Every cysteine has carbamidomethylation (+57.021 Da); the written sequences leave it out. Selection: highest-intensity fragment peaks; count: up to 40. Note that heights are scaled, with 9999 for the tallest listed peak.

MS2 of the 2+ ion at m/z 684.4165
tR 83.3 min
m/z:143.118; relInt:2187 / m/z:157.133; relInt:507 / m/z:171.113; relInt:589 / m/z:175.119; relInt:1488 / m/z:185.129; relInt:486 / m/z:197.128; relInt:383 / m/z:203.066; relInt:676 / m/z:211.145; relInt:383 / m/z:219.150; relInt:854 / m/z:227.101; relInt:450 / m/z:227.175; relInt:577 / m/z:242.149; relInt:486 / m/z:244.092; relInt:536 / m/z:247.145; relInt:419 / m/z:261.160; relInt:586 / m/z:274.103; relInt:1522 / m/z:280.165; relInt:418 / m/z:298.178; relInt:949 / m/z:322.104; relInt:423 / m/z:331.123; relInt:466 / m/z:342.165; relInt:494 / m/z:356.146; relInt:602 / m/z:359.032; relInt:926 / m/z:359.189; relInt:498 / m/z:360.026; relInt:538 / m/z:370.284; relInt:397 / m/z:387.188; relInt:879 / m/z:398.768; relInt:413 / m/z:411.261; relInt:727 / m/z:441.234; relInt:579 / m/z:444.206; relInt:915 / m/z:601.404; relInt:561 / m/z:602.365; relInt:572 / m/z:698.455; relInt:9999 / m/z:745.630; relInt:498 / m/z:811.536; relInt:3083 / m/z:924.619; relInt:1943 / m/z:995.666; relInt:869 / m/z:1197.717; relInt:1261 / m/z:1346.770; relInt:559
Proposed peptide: GISDALLPSLLIR
Confidence: secure
PTMs: none | Intensity explained: 74% | Bonds covered: 7 of 12 | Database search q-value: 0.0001 | Protein match: Protein polybromo-1 (MMYC01_204137, A0A175W9G8) | Observed mass: 1366.818 Da | Order taken from the database: G1-I2, S3-D4, S9-I12
Fragment ions:
143.118 a2
157.133 internal-AL-28
171.113 b2
175.119 y1
185.129 internal-AL
203.066 internal-SD
211.145 internal-LP
227.175 internal-LL
274.103 internal-SDA
280.165 internal-LPS-18
298.178 internal-LPS
387.188 internal-ISDA
411.261 internal-LLPS
444.206 b5
601.404 y5
698.455 y6
811.536 y7
924.619 y8
995.666 y9
1197.717 y11

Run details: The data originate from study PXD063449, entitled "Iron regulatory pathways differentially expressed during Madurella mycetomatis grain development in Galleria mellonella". Source species: Madurella mycetomatis. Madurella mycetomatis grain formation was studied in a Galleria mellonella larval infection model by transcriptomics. The sample: strain: MM55; material: mycelia; treatment: iron limitation; time: 7 days; medium: iron-deplete yeast nitrogen base with glucose and glutamine, pH 6.5; extract: SDS lysate, FASP tryptic digest. The enzyme used for digestion was trypsin. Acquisition details: instrument Q Exactive, fragmentation HCD.